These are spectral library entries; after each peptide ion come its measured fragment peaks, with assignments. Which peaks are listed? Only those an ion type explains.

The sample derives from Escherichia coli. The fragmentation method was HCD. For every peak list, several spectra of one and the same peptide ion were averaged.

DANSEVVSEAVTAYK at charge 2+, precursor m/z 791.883
pic 129.102 / 100 <y1-H2O>
pic 130.086 / 25 <y1-NH3>
pic 136.076 / 34 <immonium Y>
pic 147.113 / 26 <y1>
pic 159.076 / 33 <a2>
pic 187.071 / 36 <b2>
pic 301.113 / 26 <b3>
pic 310.174 / 17 <y2>
pic 370.134 / 18 <b4-H2O>
pic 482.259 / 43 <y4>
pic 499.177 / 24 <b5-H2O>
pic 517.187 / 15 <b5>
pic 599.234 / 17 <b6-NH3>
pic 652.363 / 16 <y6>
pic 781.408 / 16 <y7>
pic 868.438 / 79 <y8>
pic 967.505 / 81 <y9>
pic 1066.577 / 44 <y10>
pic 1067.563 / 15 <y10 M+1>
pic 1195.617 / 17 <y11>
Match confidence: 0.99

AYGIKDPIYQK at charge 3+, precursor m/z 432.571
pic 101.072 / 8 <immonium Q>
pic 129.104 / 91 <y1-H2O>
pic 130.087 / 49 <y1-NH3>
pic 136.077 / 100 <immonium Y>
pic 147.114 / 54 <y1>
pic 207.115 / 64 <a2>
pic 235.110 / 8 <b2>
pic 257.165 / 6 <y2-H2O>
pic 258.147 / 11 <y2-NH3>
pic 275.174 / 6 <y2>
pic 292.132 / 11 <b3>
pic 414.242 / 11 <GIKD internal>
pic 438.238 / 21 <y3>
pic 446.253 / 8 <y7²⁺>
pic 531.307 / 10 <y9²⁺>
pic 648.375 / 28 <y5>
pic 745.394 / 5 <b7>
pic 763.407 / 11 <y6>
pic 891.501 / 7 <y7>
Match confidence: 0.99